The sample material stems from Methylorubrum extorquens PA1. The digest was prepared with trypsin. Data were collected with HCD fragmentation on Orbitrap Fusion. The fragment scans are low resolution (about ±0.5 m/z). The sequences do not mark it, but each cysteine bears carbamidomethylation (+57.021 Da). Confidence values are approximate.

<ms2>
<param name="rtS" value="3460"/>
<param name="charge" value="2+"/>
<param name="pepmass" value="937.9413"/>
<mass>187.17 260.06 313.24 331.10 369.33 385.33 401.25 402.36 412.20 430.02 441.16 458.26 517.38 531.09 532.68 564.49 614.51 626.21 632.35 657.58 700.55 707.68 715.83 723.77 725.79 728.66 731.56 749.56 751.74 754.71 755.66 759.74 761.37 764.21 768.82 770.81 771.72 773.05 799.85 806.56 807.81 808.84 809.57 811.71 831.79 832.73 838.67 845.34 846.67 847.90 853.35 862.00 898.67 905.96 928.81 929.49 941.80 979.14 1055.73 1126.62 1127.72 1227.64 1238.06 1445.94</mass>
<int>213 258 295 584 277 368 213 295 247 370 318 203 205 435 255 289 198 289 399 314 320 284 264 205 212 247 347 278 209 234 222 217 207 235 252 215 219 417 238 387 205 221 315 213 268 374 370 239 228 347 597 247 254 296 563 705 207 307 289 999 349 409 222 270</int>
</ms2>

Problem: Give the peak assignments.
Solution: y10 1126.62; b4 331.10; prec-H2O++ 928.81; y14++ 773.05; y11 1227.64; b5 430.02; y10 13C 1127.72; b4-H2O 313.24; b8 749.56; y3 369.33; b3 260.06; b5-H2O 412.20; y6 728.66; b6 517.38; y11++ 614.51

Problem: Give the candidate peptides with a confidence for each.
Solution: SGDAVSMTPEGDIVFHGR (0.99)

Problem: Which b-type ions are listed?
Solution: b3, b4, b5, b6 and b8.

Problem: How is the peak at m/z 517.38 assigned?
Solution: The peak at m/z 517.38 comes from b6, that is, the first 6 residues (SGDAVS), charge 1+.